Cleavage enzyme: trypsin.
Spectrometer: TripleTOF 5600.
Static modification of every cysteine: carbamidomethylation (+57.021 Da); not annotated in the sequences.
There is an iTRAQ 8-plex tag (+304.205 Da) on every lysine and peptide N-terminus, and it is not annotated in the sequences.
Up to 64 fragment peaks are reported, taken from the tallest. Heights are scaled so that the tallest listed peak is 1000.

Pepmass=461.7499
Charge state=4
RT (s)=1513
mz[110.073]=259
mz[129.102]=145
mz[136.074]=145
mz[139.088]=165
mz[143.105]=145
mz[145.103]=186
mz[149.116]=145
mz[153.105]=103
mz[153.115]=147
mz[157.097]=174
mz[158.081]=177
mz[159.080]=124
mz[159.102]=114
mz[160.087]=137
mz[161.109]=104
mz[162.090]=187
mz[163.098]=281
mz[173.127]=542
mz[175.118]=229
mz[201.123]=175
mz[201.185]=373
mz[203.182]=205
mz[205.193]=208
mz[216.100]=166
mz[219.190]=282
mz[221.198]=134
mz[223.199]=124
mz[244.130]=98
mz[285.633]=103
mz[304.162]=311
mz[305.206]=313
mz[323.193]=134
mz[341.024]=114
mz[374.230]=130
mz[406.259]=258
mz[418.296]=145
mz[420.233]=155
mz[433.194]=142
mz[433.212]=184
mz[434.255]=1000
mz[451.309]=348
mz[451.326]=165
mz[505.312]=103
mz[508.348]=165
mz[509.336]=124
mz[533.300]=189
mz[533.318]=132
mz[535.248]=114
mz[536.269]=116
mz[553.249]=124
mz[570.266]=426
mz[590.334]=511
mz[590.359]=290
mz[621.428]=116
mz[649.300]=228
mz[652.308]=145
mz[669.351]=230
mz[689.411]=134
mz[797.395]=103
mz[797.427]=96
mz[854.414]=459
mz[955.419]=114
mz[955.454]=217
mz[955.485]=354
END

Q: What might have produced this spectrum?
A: EVGVSITGGAVHEER
Confidence: 0.99

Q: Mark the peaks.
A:
- y1, 175.118
- y2, 304.162
- y3, 433.212
- y4, 570.266
- y4++, 285.633
- y7, 797.395
- y8, 854.414
- y9, 955.454
- b1, 434.255
- b2, 533.318
- b3, 590.334
- b4, 689.411
- y5-NH3, 652.308
- a1, 406.259
- int. GVS, 244.130
- imm. H, 110.073